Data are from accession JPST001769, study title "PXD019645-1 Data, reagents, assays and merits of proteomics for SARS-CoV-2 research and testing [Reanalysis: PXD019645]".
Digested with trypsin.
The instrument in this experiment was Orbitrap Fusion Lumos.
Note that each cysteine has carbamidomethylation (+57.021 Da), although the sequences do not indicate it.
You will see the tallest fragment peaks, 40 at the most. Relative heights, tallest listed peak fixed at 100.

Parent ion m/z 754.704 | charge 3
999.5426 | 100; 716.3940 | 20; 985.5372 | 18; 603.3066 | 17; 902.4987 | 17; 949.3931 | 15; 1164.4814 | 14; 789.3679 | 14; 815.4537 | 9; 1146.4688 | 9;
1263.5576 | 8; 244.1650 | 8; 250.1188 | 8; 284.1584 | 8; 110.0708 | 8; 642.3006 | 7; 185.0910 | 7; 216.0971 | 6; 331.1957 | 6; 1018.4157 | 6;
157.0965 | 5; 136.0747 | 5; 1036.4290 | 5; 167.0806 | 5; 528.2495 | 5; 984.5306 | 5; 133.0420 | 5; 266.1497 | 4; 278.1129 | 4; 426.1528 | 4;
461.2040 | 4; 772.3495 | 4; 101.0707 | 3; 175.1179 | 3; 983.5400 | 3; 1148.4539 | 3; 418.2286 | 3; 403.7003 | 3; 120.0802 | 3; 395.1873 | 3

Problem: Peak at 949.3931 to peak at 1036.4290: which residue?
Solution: For a gap of 87.0359, the match is serine (S), with residue mass 87.0320.

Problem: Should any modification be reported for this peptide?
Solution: None to report.

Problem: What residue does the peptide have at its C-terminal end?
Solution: The residue is lysine (K).

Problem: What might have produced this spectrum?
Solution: NYLHNFCSQVPSVLGQSSPK
Assignment confidence: 99%

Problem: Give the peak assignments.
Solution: Imm-Q = 101.0707 | Imm-H = 110.0708 | Imm-F = 120.0802 | Imm-C(cam) = 133.0420 | Imm-Y = 136.0747 | y3-H2O++ = 157.0965 | PS-H2O internal = 167.0806 | PS internal = 185.0910 | SQ internal = 216.0971 | y2 = 244.1650 | a2 = 250.1188 | VPS-H2O internal = 266.1497 | b2 = 278.1129 | VPS internal = 284.1584 | y3 = 331.1957 | b6++ = 395.1873 | y4 = 418.2286 | b4 = 528.2495 | y6 = 603.3066 | b5 = 642.3006 | y7 = 716.3940 | b6-NH3 = 772.3495 | b6 = 789.3679 | y8 = 815.4537 | y9 = 902.4987 | b7 = 949.3931 | y10 = 999.5426 | b8-H2O = 1018.4157 | b8 = 1036.4290 | b9-H2O = 1146.4688 | b9 = 1164.4814 | b10 = 1263.5576

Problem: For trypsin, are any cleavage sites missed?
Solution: Missed cleavages: none.

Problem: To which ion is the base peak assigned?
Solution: m/z 999.5426 = y10; the last 10 residues (PSVLGQSSPK), charge 1+.

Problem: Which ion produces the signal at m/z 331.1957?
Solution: m/z 331.1957 represents y3, namely the last 3 residues (SPK), charge 1+.